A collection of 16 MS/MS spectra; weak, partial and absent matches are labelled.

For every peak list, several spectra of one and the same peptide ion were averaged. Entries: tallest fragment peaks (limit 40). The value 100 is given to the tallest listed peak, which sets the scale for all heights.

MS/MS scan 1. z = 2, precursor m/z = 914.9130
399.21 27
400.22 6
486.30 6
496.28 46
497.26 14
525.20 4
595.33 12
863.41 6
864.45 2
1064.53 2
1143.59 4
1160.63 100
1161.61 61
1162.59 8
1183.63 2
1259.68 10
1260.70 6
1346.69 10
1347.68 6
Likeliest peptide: AS[Phospho]PFSVPSLIMEEEGR
ID confidence: 0.85
Close rivals: -
Theoretical neutral mass: 1827.8114 Da; Bond coverage: 4 of 15
Labelled peaks:
y7	863.41
y10	1160.63
y11	1259.68
y12	1346.69
y10-NH3	1143.59
y7 isotope	864.45
y10 isotope	1161.61
y11 isotope	1260.70
y12 isotope	1347.68

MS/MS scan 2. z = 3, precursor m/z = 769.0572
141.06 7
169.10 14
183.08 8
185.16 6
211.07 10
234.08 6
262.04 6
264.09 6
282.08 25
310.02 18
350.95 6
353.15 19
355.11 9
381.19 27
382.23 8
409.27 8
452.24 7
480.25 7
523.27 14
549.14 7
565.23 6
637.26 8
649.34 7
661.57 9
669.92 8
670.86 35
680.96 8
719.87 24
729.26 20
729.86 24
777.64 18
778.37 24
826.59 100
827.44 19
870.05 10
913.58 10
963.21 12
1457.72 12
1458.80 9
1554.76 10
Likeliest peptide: APLVVSSPPPPEDSGTHNPAHAK
ID confidence: 0.99
Close rivals: -
Theoretical neutral mass: 2304.1499 Da; Bond coverage: 12 of 22
Labelled peaks:
y3	355.11
y5	523.27
y5++	262.04
y6	637.26
y13++	680.96
y14	1457.72
y14++	729.26
y15	1554.76
y15++	778.37
y16++	826.59
y17++	870.05
y18++	913.58
y19++	963.21
b2	169.10
b3	282.08
b4	381.19
b5	480.25
y4-NH3	409.27
b3-H2O	264.09
b6-H2O	549.14
a2	141.06
a4	353.15
a5	452.24
b4 isotope	382.23
y14 isotope	1458.80

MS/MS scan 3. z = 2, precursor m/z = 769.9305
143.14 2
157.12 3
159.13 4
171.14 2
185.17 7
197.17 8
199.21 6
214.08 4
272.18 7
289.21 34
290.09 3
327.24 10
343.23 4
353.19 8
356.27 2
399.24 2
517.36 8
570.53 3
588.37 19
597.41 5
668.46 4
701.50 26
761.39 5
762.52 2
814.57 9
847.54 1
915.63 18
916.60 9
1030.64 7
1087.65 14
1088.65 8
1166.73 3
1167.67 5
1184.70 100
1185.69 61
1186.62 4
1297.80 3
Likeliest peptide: AGILPGDTILAIDNR
ID confidence: 0.99
Close rivals: -
Theoretical neutral mass: 1537.8464 Da; Bond coverage: 10 of 14
Labelled peaks:
y2	289.21
y4	517.36
y5	588.37
y6	701.50
y7	814.57
y8	915.63
y9	1030.64
y10	1087.65
y11	1184.70
y12	1297.80
y1-H2O	157.12
y2-NH3	272.18
y11-H2O	1166.73
y11-NH3	1167.67
a3	214.08
a4	327.24
y8 isotope	916.60
y10 isotope	1088.65
y11 isotope	1185.69

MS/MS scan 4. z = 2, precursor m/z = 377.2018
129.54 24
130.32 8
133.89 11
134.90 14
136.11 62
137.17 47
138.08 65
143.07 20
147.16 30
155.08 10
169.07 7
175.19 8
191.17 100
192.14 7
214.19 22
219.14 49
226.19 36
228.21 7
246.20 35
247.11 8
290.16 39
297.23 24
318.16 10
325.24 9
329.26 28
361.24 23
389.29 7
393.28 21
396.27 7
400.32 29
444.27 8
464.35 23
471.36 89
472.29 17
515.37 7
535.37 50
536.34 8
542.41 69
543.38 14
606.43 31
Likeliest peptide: FAAAM[Oxidation]VK
ID confidence: 0.99
Close rivals: -
Theoretical neutral mass: 752.3891 Da; Bond coverage: 6 of 6
Labelled peaks:
y1	147.16
y2	246.20
y3	393.28
y4	464.35
y5	535.37
y6	606.43
b2	219.14
b3	290.16
b4	361.24
y2-H2O	228.21
a2	191.17
y5 isotope	536.34

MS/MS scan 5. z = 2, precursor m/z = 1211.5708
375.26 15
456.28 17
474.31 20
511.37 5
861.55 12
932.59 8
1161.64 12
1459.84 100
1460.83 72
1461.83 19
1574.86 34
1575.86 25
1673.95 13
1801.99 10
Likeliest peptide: DAWTFGAVDPNSGTAAMLEIAER
ID confidence: 0.90
Close rivals: -
Theoretical neutral mass: 2421.1271 Da; Bond coverage: 9 of 22
Labelled peaks:
y3	375.26
y7	861.55
y8	932.59
y11	1161.64
y14	1459.84
y15	1574.86
y16	1673.95
y18	1801.99
b4	474.31
b4-H2O	456.28
y14 isotope	1460.83
y15 isotope	1575.86

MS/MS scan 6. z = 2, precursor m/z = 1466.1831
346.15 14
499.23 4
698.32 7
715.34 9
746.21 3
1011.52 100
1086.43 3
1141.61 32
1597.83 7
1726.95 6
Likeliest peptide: ESEIQQ[Deamidated]TESATETNEIEPTEIEAVPR
ID confidence: 0.25
Close rivals: ESEIQ[Deamidated]QTESATETNEIEPTEIEAVPR, 0.25; ESEIQQTESATETN[Deamidated]EIEPTEIEAVPR, 0.10
Labelled peaks (best match):
y9	1011.52
y14	1597.83
y15	1726.95
b3	346.15
b6-H2O	698.32
b10-H2O	1086.43

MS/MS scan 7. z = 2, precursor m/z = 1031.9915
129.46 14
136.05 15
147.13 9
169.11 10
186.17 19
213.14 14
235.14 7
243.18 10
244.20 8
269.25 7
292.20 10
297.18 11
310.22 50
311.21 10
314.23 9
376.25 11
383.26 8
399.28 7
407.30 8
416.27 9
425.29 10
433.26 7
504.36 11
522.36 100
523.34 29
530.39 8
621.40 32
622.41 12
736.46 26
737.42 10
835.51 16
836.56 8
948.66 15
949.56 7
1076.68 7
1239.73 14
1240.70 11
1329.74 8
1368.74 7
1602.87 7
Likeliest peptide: ANAGFSFEYQLVDVPDYK
ID confidence: 0.99
Close rivals: -
Theoretical neutral mass: 2061.9684 Da; Bond coverage: 14 of 17
Labelled peaks:
y1	147.13
y2	310.22
y3	425.29
y4	522.36
y5	621.40
y6	736.46
y7	835.51
y8	948.66
y9	1076.68
y10	1239.73
y11	1368.74
y13	1602.87
b2	186.17
b4	314.23
y2-H2O	292.20
y3-H2O	407.30
y4-H2O	504.36
b2-NH3	169.11
b4-NH3	297.18
b6-H2O	530.39
a5	433.26
immonium Y	136.05
y4 isotope	523.34
y5 isotope	622.41
y6 isotope	737.42
y7 isotope	836.56
y8 isotope	949.56
y10 isotope	1240.70

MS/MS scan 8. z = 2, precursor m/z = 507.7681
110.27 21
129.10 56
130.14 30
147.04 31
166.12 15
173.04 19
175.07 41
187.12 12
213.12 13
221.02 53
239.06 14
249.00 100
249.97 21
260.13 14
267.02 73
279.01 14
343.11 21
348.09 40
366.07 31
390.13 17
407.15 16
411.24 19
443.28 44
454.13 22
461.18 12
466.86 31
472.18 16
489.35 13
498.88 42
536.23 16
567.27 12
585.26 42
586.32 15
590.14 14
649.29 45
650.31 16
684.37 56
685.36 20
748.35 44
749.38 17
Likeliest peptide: EHVLEM[Oxidation]LK
ID confidence: 0.99
Close rivals: -
Theoretical neutral mass: 1013.5216 Da; Bond coverage: 7 of 7
Labelled peaks:
y1	147.04
y2	260.13
y3	407.15
y4	536.23
y5	649.29
y6	748.35
y7++	443.28
b2	267.02
b3	366.07
y1-H2O	129.10
y3-NH3	390.13
b2-H2O	249.00
b3-H2O	348.09
b4-H2O	461.18
b5-H2O	590.14
a2	239.06
p-H2O++	498.88
y5 isotope	650.31
y6 isotope	749.38

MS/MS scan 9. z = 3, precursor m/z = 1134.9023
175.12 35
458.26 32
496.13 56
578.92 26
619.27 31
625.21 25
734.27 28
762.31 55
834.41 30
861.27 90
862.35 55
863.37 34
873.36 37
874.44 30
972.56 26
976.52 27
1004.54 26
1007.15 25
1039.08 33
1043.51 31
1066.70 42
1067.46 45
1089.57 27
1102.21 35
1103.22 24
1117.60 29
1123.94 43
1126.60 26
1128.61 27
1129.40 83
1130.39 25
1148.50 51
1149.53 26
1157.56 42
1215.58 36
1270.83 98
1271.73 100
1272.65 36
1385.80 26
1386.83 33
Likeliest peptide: ASEHAEHVPVVIPIAAEHEDLN[Deamidated]AVGNEDALVR
ID confidence: 0.90
Close rivals: -
Theoretical neutral mass: 3401.6852 Da; Bond coverage: 13 of 31
Labelled peaks:
y1	175.12
y4	458.26
y8	873.36
y9	972.56
y10	1043.51
y13	1386.83
y20++	1067.46
y21++	1123.94
b5	496.13
b6	625.21
b7	762.31
b8	861.27
b11++	578.92
b20++	1066.70
a7	734.27
y24++ or y12	1271.73
b8 isotope	862.35

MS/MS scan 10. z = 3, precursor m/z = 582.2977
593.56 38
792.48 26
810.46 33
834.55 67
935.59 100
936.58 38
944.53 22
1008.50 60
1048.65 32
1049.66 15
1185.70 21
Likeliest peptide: ESPVM[Oxidation]HITDLTTVSAK
ID confidence: 0.90
Close rivals: -
Theoretical neutral mass: 1743.8713 Da; Bond coverage: 4 of 15
Labelled peaks:
y8	834.55
y9	935.59
y10	1048.65
y11	1185.70
y11++	593.56
b7	810.46
b7-H2O	792.48
b9-H2O	1008.50
y9 isotope	936.58
y10 isotope	1049.66

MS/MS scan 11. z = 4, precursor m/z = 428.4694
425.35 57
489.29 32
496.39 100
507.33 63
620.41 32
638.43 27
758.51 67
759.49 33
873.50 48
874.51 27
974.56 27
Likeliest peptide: AQHSTIVTDDFALHR
ID confidence: 0.90
Close rivals: -
Theoretical neutral mass: 1709.8485 Da; Bond coverage: 6 of 14
Labelled peaks:
y3	425.35
y4	496.39
y6	758.51
y7	873.50
y8	974.56
b6	638.43
b5-H2O	507.33
b6-H2O	620.41
y6 isotope	759.49
y7 isotope	874.51

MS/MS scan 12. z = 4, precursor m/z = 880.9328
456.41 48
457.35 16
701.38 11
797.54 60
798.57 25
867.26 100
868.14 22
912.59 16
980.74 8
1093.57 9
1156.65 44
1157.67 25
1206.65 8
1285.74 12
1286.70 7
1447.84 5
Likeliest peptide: AVFDHLESGHLAGLGIDVAWM[Oxidation]EPFDPEDPVLK
ID confidence: 0.75
Close rivals: AVFDHLESGHLAGLGIDVAW[Oxidation]MEPFDPEDPVLK, 0.15
Labelled peaks (best match):
y4	456.41
y7	797.54
y8	912.59
y10	1156.65
y11	1285.74
b10	1093.57
b11	1206.65
b14	1447.84
b17++	867.26
y4 isotope	457.35
y7 isotope	798.57
y10 isotope	1157.67
y11 isotope	1286.70

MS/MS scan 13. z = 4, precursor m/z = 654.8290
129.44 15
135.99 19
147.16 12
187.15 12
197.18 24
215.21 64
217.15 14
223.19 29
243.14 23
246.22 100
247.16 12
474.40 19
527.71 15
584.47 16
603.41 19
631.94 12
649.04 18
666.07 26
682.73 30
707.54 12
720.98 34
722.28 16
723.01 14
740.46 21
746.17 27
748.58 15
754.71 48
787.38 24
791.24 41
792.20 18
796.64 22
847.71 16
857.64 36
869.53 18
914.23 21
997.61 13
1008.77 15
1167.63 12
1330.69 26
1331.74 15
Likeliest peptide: ELLTDTSYLHIYGLQEHELDAR
ID confidence: 0.99
Close rivals: -
Theoretical neutral mass: 2615.2867 Da; Bond coverage: 15 of 21
Labelled peaks:
y2	246.22
y4	474.40
y5	603.41
y6	740.46
y7	869.53
y8	997.61
y10	1167.63
y10++	584.47
y11	1330.69
y11++	666.07
y13+++	527.71
y14++	847.71
y16+++	649.04
y17+++	682.73
y18+++	720.98
y19+++	754.71
b2	243.14
a2	215.21
y13++ or b20+++	791.24
y11 isotope	1331.74

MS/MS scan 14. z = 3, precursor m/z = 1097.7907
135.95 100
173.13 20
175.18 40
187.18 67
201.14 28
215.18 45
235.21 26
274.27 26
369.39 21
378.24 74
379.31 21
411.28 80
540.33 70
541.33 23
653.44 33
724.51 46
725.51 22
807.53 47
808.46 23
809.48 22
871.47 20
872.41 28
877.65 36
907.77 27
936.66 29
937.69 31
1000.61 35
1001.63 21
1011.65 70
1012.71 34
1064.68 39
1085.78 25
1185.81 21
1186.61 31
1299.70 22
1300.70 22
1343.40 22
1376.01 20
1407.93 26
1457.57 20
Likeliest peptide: DVYVEDAQHEIN[Deamidated]EMDDEEQ[Deamidated]EM[Oxidation]AIEHVR
ID confidence: 0.60
Close rivals: DVYVEDAQ[Deamidated]HEINEMDDEEQ[Deamidated]EM[Oxidation]AIEHVR, 0.20; DVYVEDAQ[Deamidated]HEIN[Deamidated]EMDDEEQEM[Oxidation]AIEHVR, 0.15
Labelled peaks (best match):
y1	175.18
y2	274.27
y3	411.28
y4	540.33
y5	653.44
y6	724.51
y7	871.47
y8	1000.61
y22++	1343.40
y23++	1407.93
y24++	1457.57
b2	215.18
b3	378.24
b11	1299.70
a2	187.18
b10 or y19++	1186.61
immonium Y	135.95
b3 isotope	379.31
y4 isotope	541.33
y6 isotope	725.51
y8 isotope	1001.63
b11 isotope	1300.70

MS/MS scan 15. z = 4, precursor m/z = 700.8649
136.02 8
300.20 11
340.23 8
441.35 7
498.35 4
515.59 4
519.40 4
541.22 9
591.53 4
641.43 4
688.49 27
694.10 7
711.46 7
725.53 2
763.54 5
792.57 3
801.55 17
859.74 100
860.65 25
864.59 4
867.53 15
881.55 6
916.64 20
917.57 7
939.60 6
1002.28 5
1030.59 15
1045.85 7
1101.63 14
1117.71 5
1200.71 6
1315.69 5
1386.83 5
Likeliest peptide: APLESAAASTALPPHADVYHLGIQSQR
ID confidence: 0.90
Close rivals: -
Theoretical neutral mass: 2799.4304 Da; Bond coverage: 11 of 26
Labelled peaks:
y6	688.49
y7	801.55
y9	1101.63
y10	1200.71
y11	1315.69
y12	1386.83
y12++	694.10
y14+++	541.22
y15++	859.74
y18++	1002.28
y19++	1045.85
b5	498.35
b8	711.46
b10-H2O	881.55
immonium Y	136.02

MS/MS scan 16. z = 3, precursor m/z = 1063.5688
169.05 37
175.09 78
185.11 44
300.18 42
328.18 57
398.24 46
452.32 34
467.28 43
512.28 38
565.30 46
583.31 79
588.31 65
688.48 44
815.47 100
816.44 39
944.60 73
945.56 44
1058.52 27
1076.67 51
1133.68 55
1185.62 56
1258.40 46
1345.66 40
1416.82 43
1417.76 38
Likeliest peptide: AGAGALAAPLAVGLLAGAN[Deamidated]VLAC[Carbamidomethyl]GALEGAVMNPAR
ID confidence: 0.90
Close rivals: -
Theoretical neutral mass: 3187.6846 Da; Bond coverage: 11 of 34
Labelled peaks:
y1	175.09
y5	588.31
y8	815.47
y9	944.60
y12	1185.62
y13	1345.66
y14	1416.82
b5	328.18
b7	512.28
b8	583.31
b14	1133.68
y8 isotope	816.44
y9 isotope	945.56
y14 isotope	1417.76

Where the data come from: The sample material stems from Zea mays. MS2 fragmentation method: HCD. Fragment masses are of low resolution, good to about 0.5 m/z.